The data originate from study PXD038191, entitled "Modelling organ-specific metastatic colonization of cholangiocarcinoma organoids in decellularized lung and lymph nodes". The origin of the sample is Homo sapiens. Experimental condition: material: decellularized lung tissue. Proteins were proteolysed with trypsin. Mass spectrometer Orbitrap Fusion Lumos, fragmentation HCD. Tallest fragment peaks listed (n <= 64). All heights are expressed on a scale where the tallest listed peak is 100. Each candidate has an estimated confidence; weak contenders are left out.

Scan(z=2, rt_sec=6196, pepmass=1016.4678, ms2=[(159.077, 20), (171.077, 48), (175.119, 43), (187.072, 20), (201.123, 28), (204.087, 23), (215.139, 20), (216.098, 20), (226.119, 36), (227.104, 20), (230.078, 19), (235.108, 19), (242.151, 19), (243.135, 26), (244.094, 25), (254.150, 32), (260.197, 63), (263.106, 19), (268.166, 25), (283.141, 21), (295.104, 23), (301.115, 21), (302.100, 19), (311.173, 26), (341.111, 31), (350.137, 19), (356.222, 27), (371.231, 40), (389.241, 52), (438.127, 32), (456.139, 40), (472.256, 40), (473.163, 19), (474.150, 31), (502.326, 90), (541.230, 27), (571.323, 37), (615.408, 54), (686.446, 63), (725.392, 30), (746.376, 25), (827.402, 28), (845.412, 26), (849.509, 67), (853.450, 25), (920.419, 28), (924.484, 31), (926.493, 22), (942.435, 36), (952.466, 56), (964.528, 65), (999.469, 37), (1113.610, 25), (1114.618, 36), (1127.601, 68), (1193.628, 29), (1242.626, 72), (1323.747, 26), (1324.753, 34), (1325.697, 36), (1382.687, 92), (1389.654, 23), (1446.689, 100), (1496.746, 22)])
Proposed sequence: GN(deam)ANDIGM(ox)DYDYALLELK (95%)
Elemental formula: C88H134N20O33S | Theoretical neutral mass: 2030.9143 Da | Precursor error: +3.3 ppm | Share of listed intensity explained: 45% | Bonds covered: 13 of 17 | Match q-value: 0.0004 | Protein match: Serine protease 23 (PRSS23, O95084) | Neutral mass: 2030.921 Da | Residues the ladder does not order: G1-A3, N4-D5, L17-K18
Ion assignments: a(3) 216.098, b(3) 244.094, y(2) 260.197, internal N(deam)AN 301.115, b(4)-NH3 341.111, internal DYA 350.137, y(3)-H2O 371.231, y(3) 389.241, b(5)-NH3 456.139, b(5) 473.163, y(4) 502.326, y(5) 615.408, y(6) 686.446, y(7) 849.509, y(8) 964.528, y(9) 1127.601, y(10) 1242.626, y(12)-CH4SO 1382.687, y(11) 1389.654, y(12) 1446.689